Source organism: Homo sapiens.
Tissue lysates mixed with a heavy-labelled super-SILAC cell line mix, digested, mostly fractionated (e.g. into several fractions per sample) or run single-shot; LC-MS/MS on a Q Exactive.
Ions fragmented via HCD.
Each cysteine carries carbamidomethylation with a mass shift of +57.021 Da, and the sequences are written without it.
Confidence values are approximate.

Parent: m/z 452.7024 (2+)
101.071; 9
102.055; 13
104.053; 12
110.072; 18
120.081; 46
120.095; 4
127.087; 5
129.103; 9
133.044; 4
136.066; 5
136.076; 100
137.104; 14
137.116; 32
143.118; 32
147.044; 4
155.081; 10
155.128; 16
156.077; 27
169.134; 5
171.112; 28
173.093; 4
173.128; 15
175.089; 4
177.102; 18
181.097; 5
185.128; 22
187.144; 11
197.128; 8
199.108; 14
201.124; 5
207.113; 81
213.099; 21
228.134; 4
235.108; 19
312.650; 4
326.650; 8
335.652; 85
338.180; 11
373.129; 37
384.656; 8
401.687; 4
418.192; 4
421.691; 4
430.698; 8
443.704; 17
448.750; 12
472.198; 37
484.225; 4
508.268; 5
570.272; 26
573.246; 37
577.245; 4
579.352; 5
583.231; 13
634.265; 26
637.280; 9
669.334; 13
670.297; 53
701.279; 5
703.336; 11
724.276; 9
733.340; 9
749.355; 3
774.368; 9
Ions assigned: 156.08 = y1 +H, 213.10 = y2 +G, 373.13 = y3 +C, 472.20 = y4 +V, 573.25 = y5 +T, 670.30 = y6 +P, 335.65 = y6²⁺, 235.11 = b2 +AY, 326.65 = y6-H2O²⁺, 207.11 = a2, 171.11 = int(PT-CO), 173.13 = int(TV-CO), 181.10 = int(PT-H2O), 199.11 = int(PT), 201.12 = int(TV), 110.07 = imm(H), 133.04 = imm(C(cam)), 136.08 = imm(Y)
Interpretation: AYPTVCGH
Chance of being right: 99%
Mass error: -0.7 ppm
Share of listed intensity explained: 54%
Backbone bonds with an ion: 6 of 7
Protein match: Coronin-1B (CORO1B, Q9BR76)
Position in protein: 74-81
Organism: Homo sapiens